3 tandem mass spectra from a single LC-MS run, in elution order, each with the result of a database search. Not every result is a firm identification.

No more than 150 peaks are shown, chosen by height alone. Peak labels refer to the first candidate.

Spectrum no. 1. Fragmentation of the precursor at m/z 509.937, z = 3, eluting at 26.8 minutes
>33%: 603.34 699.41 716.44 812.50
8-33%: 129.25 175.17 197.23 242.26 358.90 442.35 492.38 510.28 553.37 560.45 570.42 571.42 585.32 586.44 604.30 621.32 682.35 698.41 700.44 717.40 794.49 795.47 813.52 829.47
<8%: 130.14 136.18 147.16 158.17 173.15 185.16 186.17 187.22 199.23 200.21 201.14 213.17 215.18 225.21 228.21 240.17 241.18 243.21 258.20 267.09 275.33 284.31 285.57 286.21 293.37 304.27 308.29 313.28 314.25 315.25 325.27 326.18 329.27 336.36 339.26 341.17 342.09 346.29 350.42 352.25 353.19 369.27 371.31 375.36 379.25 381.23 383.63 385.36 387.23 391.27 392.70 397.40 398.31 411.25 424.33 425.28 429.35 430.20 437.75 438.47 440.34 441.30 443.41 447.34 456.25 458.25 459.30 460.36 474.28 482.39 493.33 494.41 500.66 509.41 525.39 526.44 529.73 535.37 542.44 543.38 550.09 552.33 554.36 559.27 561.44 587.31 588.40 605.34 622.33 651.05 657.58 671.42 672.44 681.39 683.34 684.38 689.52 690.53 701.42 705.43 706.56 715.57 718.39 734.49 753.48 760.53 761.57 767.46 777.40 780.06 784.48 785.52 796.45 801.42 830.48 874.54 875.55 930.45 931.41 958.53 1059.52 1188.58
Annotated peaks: nothing assigned
Proposed sequence: none found

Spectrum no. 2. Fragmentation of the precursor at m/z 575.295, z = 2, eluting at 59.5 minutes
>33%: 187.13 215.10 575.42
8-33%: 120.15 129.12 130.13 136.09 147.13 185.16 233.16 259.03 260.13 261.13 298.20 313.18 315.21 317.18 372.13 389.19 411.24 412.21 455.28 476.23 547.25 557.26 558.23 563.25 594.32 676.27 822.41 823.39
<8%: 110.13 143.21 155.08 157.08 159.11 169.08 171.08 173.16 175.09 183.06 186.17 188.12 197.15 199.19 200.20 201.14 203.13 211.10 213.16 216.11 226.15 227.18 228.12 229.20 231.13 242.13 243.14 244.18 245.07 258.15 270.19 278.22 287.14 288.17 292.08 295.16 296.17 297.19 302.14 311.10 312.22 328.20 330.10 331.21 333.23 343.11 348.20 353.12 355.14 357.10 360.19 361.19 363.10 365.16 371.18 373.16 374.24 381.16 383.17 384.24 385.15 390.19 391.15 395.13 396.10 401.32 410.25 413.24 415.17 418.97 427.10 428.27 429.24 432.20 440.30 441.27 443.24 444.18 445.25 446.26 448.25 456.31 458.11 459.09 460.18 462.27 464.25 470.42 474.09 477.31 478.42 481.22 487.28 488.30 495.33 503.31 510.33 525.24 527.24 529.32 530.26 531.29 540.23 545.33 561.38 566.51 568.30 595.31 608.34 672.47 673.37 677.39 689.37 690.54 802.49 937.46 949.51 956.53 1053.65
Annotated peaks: nothing assigned
Proposed sequence: unknown

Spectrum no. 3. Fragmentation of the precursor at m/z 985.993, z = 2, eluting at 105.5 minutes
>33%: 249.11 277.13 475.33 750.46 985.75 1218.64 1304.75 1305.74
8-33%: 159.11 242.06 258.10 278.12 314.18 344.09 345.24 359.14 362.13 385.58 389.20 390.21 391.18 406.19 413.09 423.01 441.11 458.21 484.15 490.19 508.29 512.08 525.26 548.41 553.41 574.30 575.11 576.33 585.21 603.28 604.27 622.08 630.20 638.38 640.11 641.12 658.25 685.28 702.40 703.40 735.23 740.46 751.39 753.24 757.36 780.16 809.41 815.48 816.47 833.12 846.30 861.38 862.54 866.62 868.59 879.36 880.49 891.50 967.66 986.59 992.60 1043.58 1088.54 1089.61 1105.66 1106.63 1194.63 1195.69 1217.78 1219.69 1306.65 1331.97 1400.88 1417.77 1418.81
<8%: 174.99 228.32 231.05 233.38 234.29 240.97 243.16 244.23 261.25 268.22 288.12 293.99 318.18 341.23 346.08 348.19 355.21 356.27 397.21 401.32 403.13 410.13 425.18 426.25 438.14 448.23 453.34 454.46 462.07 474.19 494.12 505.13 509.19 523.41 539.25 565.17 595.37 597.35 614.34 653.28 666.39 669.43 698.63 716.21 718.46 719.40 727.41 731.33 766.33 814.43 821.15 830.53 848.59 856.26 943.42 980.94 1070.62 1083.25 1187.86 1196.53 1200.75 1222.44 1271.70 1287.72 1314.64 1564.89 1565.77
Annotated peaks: a(2) = 174.99 | a(4) = 413.09 | b(4)-H2O = 423.01 | b(4) = 441.11 | a(5) = 484.15 | b(5)-H2O = 494.12 | b(5) = 512.08 | y(4)-NH3 = 539.25 | y(9)(2+) = 553.41 | b(6) = 640.11 | b(6) isotope = 641.12 | y(5) = 653.28 | y(11)(2+) = 666.39 | b(7)-H2O = 735.23 | y(6) = 750.46 | y(6) isotope = 751.39 | b(7) = 753.24 | y(7) = 879.36 | y(7) isotope = 880.49 | y(8) = 992.60 | y(9) = 1105.66 | y(9) isotope = 1106.63 | y(10)-H2O = 1200.75 | y(10) = 1218.64 | y(10) isotope = 1219.69
Proposed sequence: DSC[Trioxidation]SAQILILEPPYFVK
Probability: 80%

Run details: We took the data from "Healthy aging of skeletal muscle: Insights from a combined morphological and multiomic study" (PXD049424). Biological source: Homo sapiens. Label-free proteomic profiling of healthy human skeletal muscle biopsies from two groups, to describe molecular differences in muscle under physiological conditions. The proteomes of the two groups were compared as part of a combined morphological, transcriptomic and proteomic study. Cryosections lysed in SDS buffer with sonication, reduced (TCEP), alkylated (IAA), S-Trap trypsin digestion; nano-LC C18 120 min gradient, DIA acquisition on Orbitrap with iRT standards; MaxQuant library-based LFQ. Sample details: material: skeletal muscle biopsy; clinical group: healthy (no neuromuscular disorder); extract: whole tissue protein lysate, tryptic digest. The digesting enzyme was trypsin. MS/MS on Orbitrap Fusion Lumos, fragmentation by HCD. The fragment scans are low resolution (about ±0.5 m/z).